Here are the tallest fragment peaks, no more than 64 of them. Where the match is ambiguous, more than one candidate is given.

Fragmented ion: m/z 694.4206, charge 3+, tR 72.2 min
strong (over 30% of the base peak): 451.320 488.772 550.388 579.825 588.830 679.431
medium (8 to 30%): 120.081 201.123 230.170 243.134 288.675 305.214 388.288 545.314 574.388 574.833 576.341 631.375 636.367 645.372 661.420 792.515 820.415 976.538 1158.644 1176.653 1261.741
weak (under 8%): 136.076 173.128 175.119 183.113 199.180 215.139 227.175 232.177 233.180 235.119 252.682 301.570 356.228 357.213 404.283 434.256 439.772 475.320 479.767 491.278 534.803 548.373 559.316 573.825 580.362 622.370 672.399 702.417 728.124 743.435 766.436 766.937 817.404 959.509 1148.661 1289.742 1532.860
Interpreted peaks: 488.772: b6^2, 451.320: y1, 588.830: b8^2, 550.388: y2, 579.825: b8-H2O^2, 679.431: y3, 976.538: b6, 305.214: intact tag, 661.420: y3-H2O, 792.515: y4, 545.314: b7^2, 645.372: b9^2, 1176.653: b8, 636.367: b9-H2O^2, 1158.644: b8-H2O, 288.675: b2^2, 1261.741: a9, 201.123: int(LS), 243.134: int(IE), 576.341: b2, 199.180: int(LI-CO), 183.113: int(LS-H2O), 1289.742: b9, 479.767: b6-H2O^2, 672.399: b3-NH3, 215.139: int(IE-CO), 959.509: b6-NH3, 559.316: b2-NH3, 173.128: int(LS-CO), 1148.661: a8, 766.937: b11^2 13C, 743.435: b4-NH3, 227.175: int(LI), 766.436: b11^2
Plausible peptides: {"[+304.2071]-RDLATDLSLIEVK[+304.2071]": "firm"}
PTMs: a TMTpro tag on the N-terminus and a TMTpro tag on K13; Chemical formula: C80[13C]14H163N19[15N]4O28; Theoretical neutral mass: 2080.2389 Da; Bonds covered: 8 of 12; Protein: Microtubule-associated protein 2 (Map2, P15146); Position in protein: 909-921; Taxon: Rattus norvegicus; Residues whose order the peaks leave open: R1-D2, L3-D6

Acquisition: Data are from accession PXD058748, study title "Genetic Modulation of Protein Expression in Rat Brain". Sample: Rattus norvegicus. Sample details: material: whole brain. The protease here was trypsin. Instrument: Orbitrap Fusion, HCD.